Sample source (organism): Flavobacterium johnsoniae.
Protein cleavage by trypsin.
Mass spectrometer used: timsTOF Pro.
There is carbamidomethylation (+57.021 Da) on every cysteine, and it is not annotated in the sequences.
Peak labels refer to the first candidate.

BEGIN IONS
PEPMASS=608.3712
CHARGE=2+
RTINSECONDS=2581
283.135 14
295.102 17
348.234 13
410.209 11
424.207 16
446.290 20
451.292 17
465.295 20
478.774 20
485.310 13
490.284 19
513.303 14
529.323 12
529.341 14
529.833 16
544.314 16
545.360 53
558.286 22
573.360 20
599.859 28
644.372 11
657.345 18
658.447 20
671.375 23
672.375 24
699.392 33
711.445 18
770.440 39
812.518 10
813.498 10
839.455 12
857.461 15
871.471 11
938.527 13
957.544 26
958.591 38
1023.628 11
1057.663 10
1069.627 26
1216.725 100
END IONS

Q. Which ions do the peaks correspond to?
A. 446.29 y4, 545.36 y5, 658.45 y6, 451.29 y8++, 958.59 y9, 1057.66 y10, 529.34 y10++, 558.29 b6, 671.38 b7, 770.44 b8, 478.77 b10++, 1069.63 b11, 938.53 b10-H2O, 599.86 p-NH3++

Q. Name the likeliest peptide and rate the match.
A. ASVGDKIVVSIK (99%)

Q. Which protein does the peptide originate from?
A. Large ribosomal subunit protein uL14 (rplN, A5FMZ0), residues 33 to 44.

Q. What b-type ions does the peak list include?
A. b6, b7, b8, b10 and b11.